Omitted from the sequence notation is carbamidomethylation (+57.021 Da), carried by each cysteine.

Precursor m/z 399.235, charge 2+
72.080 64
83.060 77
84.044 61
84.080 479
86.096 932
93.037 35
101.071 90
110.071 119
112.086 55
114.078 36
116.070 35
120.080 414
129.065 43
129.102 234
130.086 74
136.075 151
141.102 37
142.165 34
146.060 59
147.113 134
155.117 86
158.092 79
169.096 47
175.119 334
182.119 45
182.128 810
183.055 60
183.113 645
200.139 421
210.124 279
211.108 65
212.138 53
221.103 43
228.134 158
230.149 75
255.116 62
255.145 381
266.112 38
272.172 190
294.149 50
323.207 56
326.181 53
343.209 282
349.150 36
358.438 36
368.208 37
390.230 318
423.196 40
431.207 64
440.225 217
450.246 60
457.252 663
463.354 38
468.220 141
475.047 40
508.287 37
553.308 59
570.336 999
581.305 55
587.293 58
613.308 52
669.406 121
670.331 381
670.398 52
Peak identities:
- y5, 570.34
- Imm-L/I, 86.10
- y4, 457.25
- a2, 200.14
- y2-NH3, 255.15
- y1, 175.12
- precursor-H2O²⁺, 390.23
- y3, 343.21
- b2-H2O, 210.12
- y4-NH3, 440.23
- y2, 272.17
- b2, 228.13
- y6, 669.41
- a1, 101.07
- y1-NH3, 158.09
- b2-NH3, 211.11
- Imm-V, 72.08
- Imm-Q-NH3, 84.04
- y5-NH3, 553.31
- b3-H2O, 323.21
- Imm-R-NH3, 112.09
- y3-NH3, 326.18
- int AP, 169.10
- b5-H2O, 508.29
- int AP-CO, 141.10
Putative peptide: QVLNAPR
Confidence: secure, 99%
Modified residues: none
Explained intensity: 55%
Bond coverage: 6 of 6
Neutral mass: 796.455 Da

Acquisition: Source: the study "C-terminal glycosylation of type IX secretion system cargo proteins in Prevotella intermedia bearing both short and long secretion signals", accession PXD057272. Sampled organism(s): Prevotella intermedia ATCC 25611 = DSM 20706. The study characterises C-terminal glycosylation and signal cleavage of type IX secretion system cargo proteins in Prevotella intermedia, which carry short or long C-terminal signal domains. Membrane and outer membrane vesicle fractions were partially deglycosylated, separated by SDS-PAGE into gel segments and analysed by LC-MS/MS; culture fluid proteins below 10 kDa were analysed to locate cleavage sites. Conditions of this sample: strain: ATCC 25611; medium: brain-heart infusion and tryptic soy broth with hemin, vitamin K and cysteine; time: 24 h growth. Protein digestion was performed with trypsin. For these measurements the instrument was Orbitrap Fusion Lumos.